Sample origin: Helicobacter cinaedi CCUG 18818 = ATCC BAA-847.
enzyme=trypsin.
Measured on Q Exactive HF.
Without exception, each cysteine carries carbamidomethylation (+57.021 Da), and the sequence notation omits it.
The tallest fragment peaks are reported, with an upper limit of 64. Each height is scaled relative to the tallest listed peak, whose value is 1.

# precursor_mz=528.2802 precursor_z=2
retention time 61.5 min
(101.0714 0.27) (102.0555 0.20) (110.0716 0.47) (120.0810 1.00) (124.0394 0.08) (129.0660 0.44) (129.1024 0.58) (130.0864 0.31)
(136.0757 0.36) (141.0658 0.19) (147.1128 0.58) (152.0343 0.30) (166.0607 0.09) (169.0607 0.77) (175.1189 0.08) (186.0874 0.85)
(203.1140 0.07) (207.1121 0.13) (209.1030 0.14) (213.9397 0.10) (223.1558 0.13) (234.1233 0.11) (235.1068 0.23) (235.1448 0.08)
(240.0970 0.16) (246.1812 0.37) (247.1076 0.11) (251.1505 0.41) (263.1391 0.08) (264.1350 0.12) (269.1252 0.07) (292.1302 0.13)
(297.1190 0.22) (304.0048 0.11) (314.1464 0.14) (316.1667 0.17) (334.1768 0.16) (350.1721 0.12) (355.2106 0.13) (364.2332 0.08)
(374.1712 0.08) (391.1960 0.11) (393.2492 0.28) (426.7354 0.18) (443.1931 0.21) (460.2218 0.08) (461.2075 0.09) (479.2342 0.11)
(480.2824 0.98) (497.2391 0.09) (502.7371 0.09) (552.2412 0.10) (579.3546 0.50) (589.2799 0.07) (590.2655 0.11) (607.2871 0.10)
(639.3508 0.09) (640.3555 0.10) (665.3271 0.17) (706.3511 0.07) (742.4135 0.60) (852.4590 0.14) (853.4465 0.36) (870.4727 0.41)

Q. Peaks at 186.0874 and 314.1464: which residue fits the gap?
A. The observed gap, 128.0590, agrees with the residue mass of glutamine (Q), 128.0586.

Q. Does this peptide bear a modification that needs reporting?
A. No, there is none to report.

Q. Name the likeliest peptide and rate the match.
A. GQQYVSFVK
Probability correct: 99%
Competing matches: none

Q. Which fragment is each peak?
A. {"Q immonium": 101.0714, "F immonium": 120.0810, "y1-H2O": 129.1024, "y1-NH3": 130.0864, "Y immonium": 136.0757, "y1": 147.1128, "b2-NH3": 169.0607, "b2": 186.0874, "internal SF-CO": 207.1121, "internal SF": 235.1068, "internal YV-CO": 235.1448, "y2": 246.1812, "internal YV": 263.1391, "internal QY-CO": 264.1350, "internal QY": 292.1302, "b3-NH3": 297.1190, "b3": 314.1464, "internal VSF-H2O": 316.1667, "internal VSF": 334.1768, "internal YVS": 350.1721, "internal QYV": 391.1960, "y3": 393.2492, "y7-H2O++": 426.7354, "y4": 480.2824, "internal YVSF": 497.2391, "y5": 579.3546, "y6": 742.4135, "y7-H2O": 852.4590, "y7-NH3": 853.4465, "y7": 870.4727}

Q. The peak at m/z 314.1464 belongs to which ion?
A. Identity of m/z 314.1464: b3 - the first 3 residues (GQQ), charge 1+.

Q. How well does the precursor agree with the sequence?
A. Computed m/z 528.2796, giving +1.0 ppm error.